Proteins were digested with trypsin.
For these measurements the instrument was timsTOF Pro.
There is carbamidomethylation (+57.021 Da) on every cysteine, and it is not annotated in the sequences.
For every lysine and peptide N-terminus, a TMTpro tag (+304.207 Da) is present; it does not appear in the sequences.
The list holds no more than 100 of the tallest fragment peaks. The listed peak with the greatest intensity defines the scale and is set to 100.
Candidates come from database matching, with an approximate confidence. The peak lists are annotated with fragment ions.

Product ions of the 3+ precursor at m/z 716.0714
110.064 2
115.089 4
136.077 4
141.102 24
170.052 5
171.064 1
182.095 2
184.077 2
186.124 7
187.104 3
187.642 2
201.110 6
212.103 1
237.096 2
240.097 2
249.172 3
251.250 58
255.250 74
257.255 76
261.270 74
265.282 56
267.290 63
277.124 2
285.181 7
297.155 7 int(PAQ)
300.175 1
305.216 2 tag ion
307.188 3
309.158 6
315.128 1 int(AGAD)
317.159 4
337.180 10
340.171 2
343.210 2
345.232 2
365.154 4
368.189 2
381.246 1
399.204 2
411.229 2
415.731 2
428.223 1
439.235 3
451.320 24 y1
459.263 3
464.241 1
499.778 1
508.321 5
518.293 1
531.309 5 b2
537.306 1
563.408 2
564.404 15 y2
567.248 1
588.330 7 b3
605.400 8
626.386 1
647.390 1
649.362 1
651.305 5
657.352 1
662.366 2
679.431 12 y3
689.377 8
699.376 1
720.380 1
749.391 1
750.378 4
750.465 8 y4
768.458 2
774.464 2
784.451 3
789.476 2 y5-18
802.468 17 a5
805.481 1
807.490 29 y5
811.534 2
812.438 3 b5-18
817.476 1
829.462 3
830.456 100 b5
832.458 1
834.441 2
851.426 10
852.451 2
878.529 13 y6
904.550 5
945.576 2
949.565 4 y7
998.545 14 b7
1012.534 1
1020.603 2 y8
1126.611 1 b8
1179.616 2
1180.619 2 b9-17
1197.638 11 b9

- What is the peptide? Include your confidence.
  PEGELPAQAAAGADLK (firm)

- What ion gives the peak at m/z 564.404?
  The peak at m/z 564.404 is assigned to y2, which represents the last 2 residues (LK), charge 1+.